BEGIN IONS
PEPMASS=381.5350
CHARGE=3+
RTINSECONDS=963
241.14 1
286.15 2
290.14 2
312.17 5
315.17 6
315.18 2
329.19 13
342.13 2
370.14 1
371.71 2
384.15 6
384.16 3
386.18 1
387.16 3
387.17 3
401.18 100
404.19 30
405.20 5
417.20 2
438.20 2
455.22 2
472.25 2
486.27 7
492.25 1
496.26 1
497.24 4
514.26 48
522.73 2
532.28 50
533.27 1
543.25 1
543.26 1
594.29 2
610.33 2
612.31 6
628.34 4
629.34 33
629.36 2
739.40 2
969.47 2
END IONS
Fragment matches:
ion	m/z
y2+	290.14
y3+	404.19
y4+	532.28
y5+	629.34
y5++	315.17
y6++	371.71
b2+	286.15
b3+	401.18
b4+	514.26
b6+	739.40
y3-H2O+	386.18
y3-NH3+	387.17
y5-NH3+	612.31
y8-NH3+	969.47
b3-NH3+	384.15
b4-H2O+	496.26
b4-NH3+	497.24
b5-NH3+	594.29
a4+	486.27
Best hit: REDLPKNDR
Confidence: 0.99
Alternative assignments: nothing close
Modifications: none
Elemental formula: C46H79N17O17
Calculated monoisotopic mass: 1141.5840 Da
Intensity explained: 84%
Bond coverage: 6 of 8
Observed mass: 1141.583 Da
Order taken from the database: R1-E2, D8-R9

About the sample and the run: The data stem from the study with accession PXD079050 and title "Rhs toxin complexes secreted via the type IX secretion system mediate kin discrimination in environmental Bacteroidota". Taxon: Chryseobacterium nematophagum. Conditions of this sample: material: culture supernatant (secreted proteins); genotype: wild type; time: overnight culture; extract: TCA precipitation. The protein sample was treated with trypsin for digestion. The mass spectrometer used for acquisition was timsTOF HT.